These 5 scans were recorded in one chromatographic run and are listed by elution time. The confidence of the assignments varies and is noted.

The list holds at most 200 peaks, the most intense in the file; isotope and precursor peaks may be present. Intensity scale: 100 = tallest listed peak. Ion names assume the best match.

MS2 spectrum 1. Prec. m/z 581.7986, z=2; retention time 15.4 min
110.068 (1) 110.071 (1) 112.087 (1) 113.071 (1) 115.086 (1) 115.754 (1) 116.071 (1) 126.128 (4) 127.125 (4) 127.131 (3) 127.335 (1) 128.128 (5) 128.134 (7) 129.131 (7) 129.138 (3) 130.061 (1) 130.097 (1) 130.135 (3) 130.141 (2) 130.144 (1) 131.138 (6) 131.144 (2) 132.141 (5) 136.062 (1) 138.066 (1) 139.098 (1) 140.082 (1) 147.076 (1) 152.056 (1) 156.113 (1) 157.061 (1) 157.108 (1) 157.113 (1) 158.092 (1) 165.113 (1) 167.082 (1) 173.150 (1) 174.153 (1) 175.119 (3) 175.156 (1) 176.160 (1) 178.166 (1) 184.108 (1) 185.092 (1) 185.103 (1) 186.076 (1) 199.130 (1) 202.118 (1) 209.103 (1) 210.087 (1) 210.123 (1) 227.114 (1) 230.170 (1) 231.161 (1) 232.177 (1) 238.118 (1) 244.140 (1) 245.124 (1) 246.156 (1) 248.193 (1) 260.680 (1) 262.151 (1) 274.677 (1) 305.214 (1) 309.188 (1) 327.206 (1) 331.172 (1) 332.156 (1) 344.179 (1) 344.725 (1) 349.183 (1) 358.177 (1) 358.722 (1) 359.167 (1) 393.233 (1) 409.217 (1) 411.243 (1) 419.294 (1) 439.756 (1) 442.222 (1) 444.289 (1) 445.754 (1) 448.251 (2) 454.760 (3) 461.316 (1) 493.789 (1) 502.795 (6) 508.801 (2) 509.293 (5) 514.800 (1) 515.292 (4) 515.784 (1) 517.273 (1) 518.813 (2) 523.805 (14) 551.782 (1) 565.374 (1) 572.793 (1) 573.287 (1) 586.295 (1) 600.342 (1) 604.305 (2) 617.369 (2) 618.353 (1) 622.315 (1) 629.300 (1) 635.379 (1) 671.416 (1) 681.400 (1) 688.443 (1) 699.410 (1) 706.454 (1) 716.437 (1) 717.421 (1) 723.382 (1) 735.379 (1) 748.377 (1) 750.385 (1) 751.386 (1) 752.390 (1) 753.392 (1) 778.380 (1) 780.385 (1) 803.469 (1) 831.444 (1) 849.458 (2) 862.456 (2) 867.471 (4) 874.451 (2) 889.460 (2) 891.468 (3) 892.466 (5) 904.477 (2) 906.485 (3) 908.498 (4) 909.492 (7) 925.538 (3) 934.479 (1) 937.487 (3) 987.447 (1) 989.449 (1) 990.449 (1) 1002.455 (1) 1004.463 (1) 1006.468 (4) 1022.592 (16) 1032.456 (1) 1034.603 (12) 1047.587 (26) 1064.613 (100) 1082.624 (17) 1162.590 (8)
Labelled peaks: 1162.590 prec, 128.134 reporter, 129.131 reporter, 131.138 reporter, 128.128 reporter, 132.141 reporter, 126.128 reporter, 127.125 reporter, 175.119 y1, 130.135 reporter, 127.131 reporter, 129.138 reporter, 131.144 reporter, 130.141 reporter, 617.369 b3-H3PO4, 448.251 y4, 604.305 y6-H3PO4, 517.273 y5-H3PO4, 461.316 b1, 573.287 prec-NH3++, 349.183 y3, 262.151 y2, 112.087 Imm-R-NH3, 572.793 prec-H2O++, 358.722 b4-H3PO4++, 445.754 b6-H3PO4++, 157.108 y1-H2O, 716.437 b4-H3PO4, 442.222 b5-H2O++, 158.092 y1-NH3, 803.469 b5-H3PO4, 245.124 y2-NH3, 332.156 y3-NH3, 331.172 y3-H2O, 305.214 tag ion, 244.140 y2-H2O, 130.144 reporter
First choice: [+304.2071]-RSS[+79.9663]VSSR
How sure: more likely than not
Other possibilities: [+304.2071]-RS[+79.9663]SVSSR - less likely
Measured neutral mass: 1161.583 Da

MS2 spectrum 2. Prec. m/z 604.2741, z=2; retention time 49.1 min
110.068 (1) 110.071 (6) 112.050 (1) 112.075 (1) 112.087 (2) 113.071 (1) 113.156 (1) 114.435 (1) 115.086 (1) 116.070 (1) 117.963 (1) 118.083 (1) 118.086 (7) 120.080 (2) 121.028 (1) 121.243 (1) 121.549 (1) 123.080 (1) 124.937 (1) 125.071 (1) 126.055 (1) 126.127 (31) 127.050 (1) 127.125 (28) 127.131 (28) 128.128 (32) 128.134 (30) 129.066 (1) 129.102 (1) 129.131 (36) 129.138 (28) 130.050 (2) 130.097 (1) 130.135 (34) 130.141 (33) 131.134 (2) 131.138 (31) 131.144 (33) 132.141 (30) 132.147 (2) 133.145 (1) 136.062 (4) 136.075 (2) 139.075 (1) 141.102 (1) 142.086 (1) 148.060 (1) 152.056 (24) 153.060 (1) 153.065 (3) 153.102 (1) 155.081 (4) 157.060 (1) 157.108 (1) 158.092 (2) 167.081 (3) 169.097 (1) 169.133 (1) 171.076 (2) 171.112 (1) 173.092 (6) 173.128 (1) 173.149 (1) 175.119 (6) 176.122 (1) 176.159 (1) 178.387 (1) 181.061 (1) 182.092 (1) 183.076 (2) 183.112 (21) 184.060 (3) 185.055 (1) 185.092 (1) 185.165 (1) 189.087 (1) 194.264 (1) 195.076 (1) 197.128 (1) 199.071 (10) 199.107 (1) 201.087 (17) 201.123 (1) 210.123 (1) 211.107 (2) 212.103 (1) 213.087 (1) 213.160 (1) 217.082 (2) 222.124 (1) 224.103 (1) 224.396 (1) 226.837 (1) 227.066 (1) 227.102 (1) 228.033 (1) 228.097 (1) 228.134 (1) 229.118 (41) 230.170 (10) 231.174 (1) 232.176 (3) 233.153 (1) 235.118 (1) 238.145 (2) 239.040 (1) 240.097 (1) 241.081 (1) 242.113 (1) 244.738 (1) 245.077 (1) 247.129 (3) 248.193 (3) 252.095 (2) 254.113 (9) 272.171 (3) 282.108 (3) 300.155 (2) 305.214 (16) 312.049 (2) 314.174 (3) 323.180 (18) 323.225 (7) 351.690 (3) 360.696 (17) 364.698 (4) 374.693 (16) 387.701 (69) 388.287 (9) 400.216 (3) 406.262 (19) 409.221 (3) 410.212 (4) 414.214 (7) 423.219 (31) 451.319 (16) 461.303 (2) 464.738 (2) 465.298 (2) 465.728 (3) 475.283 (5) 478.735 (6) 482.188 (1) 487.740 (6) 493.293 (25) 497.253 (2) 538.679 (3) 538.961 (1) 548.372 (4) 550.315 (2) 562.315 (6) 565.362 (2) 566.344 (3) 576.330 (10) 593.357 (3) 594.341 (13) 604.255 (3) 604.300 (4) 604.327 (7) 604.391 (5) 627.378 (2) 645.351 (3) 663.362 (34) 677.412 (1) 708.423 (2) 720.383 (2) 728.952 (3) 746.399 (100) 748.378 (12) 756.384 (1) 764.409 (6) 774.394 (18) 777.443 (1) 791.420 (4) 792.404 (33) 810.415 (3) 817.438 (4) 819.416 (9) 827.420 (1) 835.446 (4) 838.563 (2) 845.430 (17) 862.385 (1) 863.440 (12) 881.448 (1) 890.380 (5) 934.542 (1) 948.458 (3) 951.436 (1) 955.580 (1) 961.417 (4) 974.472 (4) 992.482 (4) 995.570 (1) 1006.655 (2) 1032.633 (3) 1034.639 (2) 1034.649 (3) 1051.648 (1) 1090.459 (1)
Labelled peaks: 229.118 y2-H2O, 129.131 reporter, 130.135 reporter, 663.362 b4-H3PO4, 792.404 b5-H3PO4, 131.144 reporter, 130.141 reporter, 128.128 reporter, 131.138 reporter, 126.127 reporter, 132.141 reporter, 128.134 reporter, 129.138 reporter, 127.131 reporter, 127.125 reporter, 493.293 b2, 406.262 b1, 305.214 tag ion, 594.341 b3, 863.440 b6-H3PO4, 576.330 b3-H2O, 118.086 y1, 475.283 b2-H2O, 890.380 b5, 992.482 b7-H3PO4, 961.417 b6, 566.344 a3, 247.129 y2, 132.147 reporter, 300.155 y3-H2O, 465.298 a2, 131.134 reporter, 133.145 reporter, 1090.459 b7, 862.385 a5
First choice: [+304.2071]-TSTS[+79.9663]EAEV
How sure: almost certain
Modified residues: a TMTpro tag on the N-terminus and phosphorylation on S4; Error: -0.4 ppm; Intensity explained: 46%; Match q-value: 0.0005; Measured neutral mass: 1206.534 Da

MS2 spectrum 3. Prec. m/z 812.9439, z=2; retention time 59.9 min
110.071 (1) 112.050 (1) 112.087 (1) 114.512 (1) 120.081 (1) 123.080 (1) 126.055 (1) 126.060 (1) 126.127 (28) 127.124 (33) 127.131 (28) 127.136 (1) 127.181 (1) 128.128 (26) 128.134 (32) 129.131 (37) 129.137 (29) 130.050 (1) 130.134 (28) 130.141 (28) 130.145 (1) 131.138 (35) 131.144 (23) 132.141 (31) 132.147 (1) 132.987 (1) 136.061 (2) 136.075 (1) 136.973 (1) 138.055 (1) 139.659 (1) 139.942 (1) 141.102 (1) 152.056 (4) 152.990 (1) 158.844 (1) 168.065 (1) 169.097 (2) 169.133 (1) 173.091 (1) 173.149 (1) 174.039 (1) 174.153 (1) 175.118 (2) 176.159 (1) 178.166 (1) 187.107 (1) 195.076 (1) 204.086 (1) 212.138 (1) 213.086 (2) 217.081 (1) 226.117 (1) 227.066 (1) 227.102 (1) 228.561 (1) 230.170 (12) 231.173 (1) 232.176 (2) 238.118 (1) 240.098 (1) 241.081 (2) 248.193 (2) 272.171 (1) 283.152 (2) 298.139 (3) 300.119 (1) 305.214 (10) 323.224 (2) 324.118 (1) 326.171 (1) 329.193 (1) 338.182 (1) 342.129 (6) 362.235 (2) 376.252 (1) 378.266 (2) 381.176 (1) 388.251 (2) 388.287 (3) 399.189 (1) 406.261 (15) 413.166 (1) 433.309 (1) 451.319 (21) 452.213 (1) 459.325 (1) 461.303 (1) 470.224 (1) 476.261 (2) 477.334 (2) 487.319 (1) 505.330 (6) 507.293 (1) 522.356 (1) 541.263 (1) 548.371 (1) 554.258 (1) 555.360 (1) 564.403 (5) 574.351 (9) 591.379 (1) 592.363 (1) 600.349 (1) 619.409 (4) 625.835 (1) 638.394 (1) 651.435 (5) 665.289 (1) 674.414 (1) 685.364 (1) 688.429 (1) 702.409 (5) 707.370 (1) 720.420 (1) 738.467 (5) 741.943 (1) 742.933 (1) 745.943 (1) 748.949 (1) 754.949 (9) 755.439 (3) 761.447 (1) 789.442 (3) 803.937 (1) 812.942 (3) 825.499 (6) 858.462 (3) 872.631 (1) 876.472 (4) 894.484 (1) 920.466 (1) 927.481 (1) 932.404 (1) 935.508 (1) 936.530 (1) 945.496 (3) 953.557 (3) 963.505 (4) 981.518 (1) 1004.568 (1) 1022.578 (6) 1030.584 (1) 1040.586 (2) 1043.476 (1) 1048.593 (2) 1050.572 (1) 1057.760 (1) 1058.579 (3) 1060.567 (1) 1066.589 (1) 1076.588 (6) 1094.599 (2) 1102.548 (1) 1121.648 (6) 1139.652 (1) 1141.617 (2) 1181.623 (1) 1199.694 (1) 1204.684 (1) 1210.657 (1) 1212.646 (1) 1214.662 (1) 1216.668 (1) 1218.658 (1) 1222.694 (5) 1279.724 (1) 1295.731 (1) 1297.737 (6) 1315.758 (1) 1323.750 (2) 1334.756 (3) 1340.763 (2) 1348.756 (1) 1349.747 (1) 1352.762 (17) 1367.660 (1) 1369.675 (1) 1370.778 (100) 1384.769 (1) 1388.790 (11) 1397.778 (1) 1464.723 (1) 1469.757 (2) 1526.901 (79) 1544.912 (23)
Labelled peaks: 129.131 reporter, 131.138 reporter, 127.124 reporter, 128.134 reporter, 132.141 reporter, 129.137 reporter, 130.134 reporter, 126.127 reporter, 127.131 reporter, 130.141 reporter, 128.128 reporter, 131.144 reporter, 451.319 y1, 406.261 b1, 305.214 tag ion, 574.351 b3-H3PO4, 825.499 y5, 1076.588 b8-H3PO4, 1121.648 y8-H3PO4, 1022.578 y7-H3PO4, 505.330 b2, 651.435 y3, 702.409 b4-H3PO4, 738.467 y4, 564.403 y2, 963.505 b7-H3PO4, 876.472 b6-H3PO4, 812.942 prec++, 789.442 b5-H3PO4, 953.557 y6, 477.334 a2, 378.266 a1, 487.319 b2-H2O, 936.530 y6-NH3, 803.937 prec-H2O++, 1043.476 b7-H2O, 132.147 reporter, 433.309 y1-H2O, 127.136 reporter, 1102.548 y7-H2O, 130.145 reporter
First choice: [+304.2071]-TVS[+79.9663]QSSSLK[+304.2071]
How sure: almost certain
Modified residues: a TMTpro tag on the N-terminus, phosphorylation on S3 and a TMTpro tag on K9; Error: +0.2 ppm; Intensity explained: 54%; Measured neutral mass: 1623.873 Da

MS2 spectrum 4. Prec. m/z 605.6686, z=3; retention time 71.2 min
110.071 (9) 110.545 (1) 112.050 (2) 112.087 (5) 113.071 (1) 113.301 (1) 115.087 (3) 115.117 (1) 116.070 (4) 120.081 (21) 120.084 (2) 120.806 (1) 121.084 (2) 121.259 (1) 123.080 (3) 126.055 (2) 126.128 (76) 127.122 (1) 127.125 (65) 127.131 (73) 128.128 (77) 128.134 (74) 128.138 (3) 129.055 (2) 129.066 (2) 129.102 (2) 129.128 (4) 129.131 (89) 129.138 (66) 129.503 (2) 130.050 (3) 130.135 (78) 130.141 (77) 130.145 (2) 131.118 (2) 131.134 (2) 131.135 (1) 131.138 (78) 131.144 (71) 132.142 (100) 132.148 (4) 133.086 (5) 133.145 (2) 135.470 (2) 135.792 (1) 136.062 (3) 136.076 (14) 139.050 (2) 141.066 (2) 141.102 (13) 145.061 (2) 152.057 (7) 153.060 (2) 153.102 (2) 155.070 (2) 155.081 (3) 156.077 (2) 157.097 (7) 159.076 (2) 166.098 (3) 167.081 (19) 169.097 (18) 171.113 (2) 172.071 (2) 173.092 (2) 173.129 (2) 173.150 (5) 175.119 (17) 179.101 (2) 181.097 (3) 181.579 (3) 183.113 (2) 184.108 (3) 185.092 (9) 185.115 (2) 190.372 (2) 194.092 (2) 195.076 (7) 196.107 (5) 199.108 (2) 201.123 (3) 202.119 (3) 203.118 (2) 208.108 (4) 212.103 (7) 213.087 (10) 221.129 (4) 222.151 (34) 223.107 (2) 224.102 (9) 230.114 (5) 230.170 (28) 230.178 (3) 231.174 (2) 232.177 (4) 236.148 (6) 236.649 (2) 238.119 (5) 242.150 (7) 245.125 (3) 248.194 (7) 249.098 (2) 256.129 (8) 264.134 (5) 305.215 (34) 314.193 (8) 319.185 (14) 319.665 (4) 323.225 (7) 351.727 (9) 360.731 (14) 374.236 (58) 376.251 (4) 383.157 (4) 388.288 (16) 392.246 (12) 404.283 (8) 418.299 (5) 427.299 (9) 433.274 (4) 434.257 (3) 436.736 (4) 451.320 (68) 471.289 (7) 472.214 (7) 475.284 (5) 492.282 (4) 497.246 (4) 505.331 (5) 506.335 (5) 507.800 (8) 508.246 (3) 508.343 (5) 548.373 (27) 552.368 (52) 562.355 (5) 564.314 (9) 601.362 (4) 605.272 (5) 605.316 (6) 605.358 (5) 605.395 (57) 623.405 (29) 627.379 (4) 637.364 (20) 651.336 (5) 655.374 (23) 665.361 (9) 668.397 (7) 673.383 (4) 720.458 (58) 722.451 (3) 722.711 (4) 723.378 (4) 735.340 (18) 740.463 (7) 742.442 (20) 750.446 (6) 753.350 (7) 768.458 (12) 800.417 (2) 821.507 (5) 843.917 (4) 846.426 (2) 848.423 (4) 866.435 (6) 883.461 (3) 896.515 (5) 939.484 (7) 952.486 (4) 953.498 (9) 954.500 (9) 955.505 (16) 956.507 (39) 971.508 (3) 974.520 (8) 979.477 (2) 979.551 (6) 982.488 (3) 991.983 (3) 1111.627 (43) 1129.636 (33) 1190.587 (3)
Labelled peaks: 132.142 reporter, 129.131 reporter, 131.138 reporter, 130.135 reporter, 130.141 reporter, 128.128 reporter, 126.128 reporter, 128.134 reporter, 127.131 reporter, 131.144 reporter, 451.320 y1, 129.138 reporter, 127.125 reporter, 720.458 y4, 605.395 y3-H2O, 552.368 y2, 305.215 tag ion, 623.405 y3, 655.374 b4-H3PO4, 735.340 b4-H2O, 360.731 y4++, 768.458 b5-H3PO4, 351.727 y4-H2O++, 471.289 b2-H3PO4, 472.214 b1, 753.350 b4, 866.435 b5, 896.515 b6-H3PO4, 821.507 y5, 475.284 y6++, 129.128 reporter, 848.423 b5-H2O, 132.148 reporter, 128.138 reporter, 131.134 reporter, 130.145 reporter, 133.145 reporter, 131.135 reporter, 127.122 reporter
First choice: [+304.2071]-S[+79.9663]PPSLQTPATK[+304.2071]
How sure: almost certain
Modified residues: a TMTpro tag on the N-terminus, phosphorylation on S1 and a TMTpro tag on K11; Error: +0.2 ppm; Intensity explained: 59%; Measured neutral mass: 1813.984 Da

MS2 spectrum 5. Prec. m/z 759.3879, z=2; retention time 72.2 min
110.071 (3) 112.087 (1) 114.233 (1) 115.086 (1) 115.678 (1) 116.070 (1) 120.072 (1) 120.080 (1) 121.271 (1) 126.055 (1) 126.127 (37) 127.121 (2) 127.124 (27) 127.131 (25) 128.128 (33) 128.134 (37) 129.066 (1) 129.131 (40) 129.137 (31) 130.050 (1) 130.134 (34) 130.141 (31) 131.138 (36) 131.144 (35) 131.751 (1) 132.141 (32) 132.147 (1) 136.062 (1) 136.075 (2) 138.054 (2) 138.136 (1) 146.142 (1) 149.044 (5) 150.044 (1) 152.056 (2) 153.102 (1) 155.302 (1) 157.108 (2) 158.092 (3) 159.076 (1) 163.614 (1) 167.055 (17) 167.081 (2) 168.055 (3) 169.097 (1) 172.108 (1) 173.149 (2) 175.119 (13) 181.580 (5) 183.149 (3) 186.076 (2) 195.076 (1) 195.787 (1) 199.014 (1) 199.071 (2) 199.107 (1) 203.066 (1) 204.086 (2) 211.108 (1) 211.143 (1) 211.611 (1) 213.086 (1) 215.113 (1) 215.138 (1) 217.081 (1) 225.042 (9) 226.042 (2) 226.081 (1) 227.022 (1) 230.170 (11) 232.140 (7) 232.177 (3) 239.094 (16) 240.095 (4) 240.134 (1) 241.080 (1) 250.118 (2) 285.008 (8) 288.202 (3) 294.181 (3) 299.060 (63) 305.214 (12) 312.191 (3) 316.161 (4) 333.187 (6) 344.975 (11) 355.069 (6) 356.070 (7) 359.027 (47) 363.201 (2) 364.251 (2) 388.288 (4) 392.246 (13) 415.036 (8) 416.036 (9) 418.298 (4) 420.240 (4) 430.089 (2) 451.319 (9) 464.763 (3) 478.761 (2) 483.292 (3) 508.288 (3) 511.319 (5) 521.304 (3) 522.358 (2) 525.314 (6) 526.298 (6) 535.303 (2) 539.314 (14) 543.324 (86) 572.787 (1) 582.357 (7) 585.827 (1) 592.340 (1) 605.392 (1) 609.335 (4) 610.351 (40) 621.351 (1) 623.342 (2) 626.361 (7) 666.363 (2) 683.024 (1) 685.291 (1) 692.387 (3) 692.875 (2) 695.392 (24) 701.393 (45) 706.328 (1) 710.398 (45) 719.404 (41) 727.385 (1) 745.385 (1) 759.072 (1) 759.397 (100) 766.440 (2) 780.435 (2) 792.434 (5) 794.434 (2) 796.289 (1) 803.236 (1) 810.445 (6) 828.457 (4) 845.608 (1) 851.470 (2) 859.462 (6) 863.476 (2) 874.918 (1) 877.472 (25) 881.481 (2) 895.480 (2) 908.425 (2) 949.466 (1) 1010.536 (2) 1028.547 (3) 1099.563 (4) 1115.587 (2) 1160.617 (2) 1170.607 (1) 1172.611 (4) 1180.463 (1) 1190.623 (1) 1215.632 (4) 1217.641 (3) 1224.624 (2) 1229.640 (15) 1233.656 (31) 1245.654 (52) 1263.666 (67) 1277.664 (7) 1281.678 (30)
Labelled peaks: 543.324 y5, 710.398 prec-H3PO4++, 129.131 reporter, 610.351 b3, 126.127 reporter, 128.134 reporter, 131.138 reporter, 131.144 reporter, 130.134 reporter, 128.128 reporter, 132.141 reporter, 130.141 reporter, 129.137 reporter, 127.124 reporter, 127.131 reporter, 877.472 b6-H3PO4, 539.314 b2, 392.246 b1, 175.119 y1, 305.214 tag ion, 232.140 y2, 582.357 a3, 626.361 y6-H3PO4, 526.298 y5-NH3, 333.187 y3, 525.314 y5-H2O, 810.445 y8-H3PO4, 511.319 a2, 316.161 y3-NH3, 1028.547 y10-H3PO4, 158.092 y1-NH3, 294.181 PLT-H2O internal, 312.191 PLT internal, 521.304 b2-H2O, 881.481 y9-H3PO4, 766.440 a5, 364.251 a1, 157.108 y1-H2O, 127.121 reporter, 794.434 b5, 908.425 y8, 132.147 reporter, 215.113 y2-NH3, 592.340 b3-H2O, 706.328 y6-H2O, 120.080 Imm-F, 112.087 Imm-R-NH3
First choice: [+304.2071]-SFAPST[+79.9663]PLTGR
How sure: almost certain
Modified residues: a TMTpro tag on the N-terminus and phosphorylation on T6; Error: +0.1 ppm; Intensity explained: 47%; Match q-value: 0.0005; Measured neutral mass: 1516.761 Da

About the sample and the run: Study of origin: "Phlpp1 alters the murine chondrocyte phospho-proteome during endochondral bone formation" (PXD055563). The sample was sourced from Mus musculus. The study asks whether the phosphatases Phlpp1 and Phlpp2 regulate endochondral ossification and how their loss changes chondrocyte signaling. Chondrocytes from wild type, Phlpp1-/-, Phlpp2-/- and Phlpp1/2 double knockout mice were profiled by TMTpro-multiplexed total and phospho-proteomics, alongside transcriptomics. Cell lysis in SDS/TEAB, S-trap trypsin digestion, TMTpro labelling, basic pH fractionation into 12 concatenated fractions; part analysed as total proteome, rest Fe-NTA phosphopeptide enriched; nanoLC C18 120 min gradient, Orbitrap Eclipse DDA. Conditions of this sample: material: chondrocytes; extract: phosphopeptide enriched (Fe-NTA); fraction: 12. The peptides result from digestion with trypsin.